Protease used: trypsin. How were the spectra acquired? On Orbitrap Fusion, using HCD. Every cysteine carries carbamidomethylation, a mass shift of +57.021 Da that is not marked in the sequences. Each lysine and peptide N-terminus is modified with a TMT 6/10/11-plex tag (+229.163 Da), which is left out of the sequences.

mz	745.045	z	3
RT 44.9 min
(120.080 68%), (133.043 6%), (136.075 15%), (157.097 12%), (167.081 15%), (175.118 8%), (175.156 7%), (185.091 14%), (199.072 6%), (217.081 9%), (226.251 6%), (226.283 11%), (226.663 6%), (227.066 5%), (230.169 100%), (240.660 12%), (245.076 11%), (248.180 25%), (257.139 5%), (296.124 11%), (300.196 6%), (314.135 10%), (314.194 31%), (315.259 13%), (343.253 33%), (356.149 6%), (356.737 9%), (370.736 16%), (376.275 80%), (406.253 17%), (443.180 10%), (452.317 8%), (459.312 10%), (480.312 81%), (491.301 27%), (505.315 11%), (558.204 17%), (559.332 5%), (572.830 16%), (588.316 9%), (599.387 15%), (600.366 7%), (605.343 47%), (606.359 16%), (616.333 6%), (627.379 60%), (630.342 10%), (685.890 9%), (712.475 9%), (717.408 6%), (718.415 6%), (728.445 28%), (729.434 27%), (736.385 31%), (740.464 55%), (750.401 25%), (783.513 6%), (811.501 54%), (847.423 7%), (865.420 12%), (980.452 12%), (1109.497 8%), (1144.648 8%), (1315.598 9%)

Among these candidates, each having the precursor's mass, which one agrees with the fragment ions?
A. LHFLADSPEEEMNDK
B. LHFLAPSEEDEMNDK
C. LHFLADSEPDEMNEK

LHFLAPSEEDEMNDK (B). The b and y ion matches total 14 for A, 16 for B and 12 for C.

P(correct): 0.99
Fragment ions: imm F 120.080; internal-PS-CO 157.097; internal-PS-H2O 167.081; internal-PS 185.091; internal-SE-H2O 199.072; internal-SE 217.081; internal-ED-H2O 227.066; intact tag 230.169; b2^2 240.660; internal-ED 245.076; internal-PSE-H2O 296.124; internal-PSE 314.135; b3^2 314.194; a1 315.259; b1 343.253; b4^2 370.736; y1 376.275; b5^2 406.253; a2 452.317; b2 480.312; y2 491.301; internal-PSEED 558.204; y3-NH3 588.316; a3 599.387; y3 605.343; b3 627.379; y4 736.385; b4 740.464; b5 811.501; y5-H2O 847.423; y5 865.420; y6 980.452; y7 1109.497